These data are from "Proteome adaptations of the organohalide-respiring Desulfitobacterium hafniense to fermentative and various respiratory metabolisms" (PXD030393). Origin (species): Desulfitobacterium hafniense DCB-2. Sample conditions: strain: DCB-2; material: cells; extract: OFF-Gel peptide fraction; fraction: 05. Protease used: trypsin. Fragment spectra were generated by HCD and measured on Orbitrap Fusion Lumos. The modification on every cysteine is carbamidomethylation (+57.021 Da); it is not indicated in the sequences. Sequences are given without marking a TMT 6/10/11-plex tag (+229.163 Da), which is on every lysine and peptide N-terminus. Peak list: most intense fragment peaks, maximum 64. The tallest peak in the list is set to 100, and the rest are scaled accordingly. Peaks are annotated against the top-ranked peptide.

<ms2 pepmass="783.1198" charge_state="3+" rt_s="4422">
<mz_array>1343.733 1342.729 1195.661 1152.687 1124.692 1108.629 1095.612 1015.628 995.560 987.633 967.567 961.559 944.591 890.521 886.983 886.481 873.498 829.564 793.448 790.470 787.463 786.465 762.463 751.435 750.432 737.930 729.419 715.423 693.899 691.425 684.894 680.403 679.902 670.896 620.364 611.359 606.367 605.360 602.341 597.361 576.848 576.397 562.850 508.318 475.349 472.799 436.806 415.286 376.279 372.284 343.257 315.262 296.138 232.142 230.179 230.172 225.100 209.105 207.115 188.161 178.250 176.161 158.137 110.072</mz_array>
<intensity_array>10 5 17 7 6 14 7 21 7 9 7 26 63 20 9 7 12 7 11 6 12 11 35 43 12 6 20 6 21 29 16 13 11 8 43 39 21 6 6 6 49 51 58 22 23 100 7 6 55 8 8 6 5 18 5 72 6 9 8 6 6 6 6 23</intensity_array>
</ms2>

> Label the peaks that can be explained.
immonium H 110.072, AH internal 209.105, HS internal 225.100, cleaved tag 230.172, AHS internal 296.138, a1 315.262, b1 343.257, y1 376.279, b3^2+ 415.286, b4^2+ 472.799, y2 475.349, b5^2+ 508.318, y3 576.397, b6^2+ 576.848, KED internal 602.341, b7-H2O^2+ 611.359, b7^2+ 620.364, b8-H2O^2+ 684.894, y4 691.425, b8^2+ 693.899, b9^2+ 729.419, y5 762.463, b10^2+ 793.448, b3 829.564, y6-NH3 873.498, b12^2+ 886.481, b12^2+ M+1 886.983, y6 890.521, b4 944.591, y7 961.559, a5 987.633, b5 1015.628, y8 1108.629, a6 1124.692, b6 1152.687, y9 1195.661

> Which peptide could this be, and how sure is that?
1) LKEDAHSFAQADTVK - 0.99

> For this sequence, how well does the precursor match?
The computed m/z is 783.1123; the error is therefore +9.5 ppm.

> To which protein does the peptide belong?
Chaperone protein HtpG (htpG, Q24VT7), residues 180 to 194.

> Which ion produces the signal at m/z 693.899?
The m/z 693.899 peak is b8^2+, meaning the first 8 residues (LKEDAHSF), charge 2+.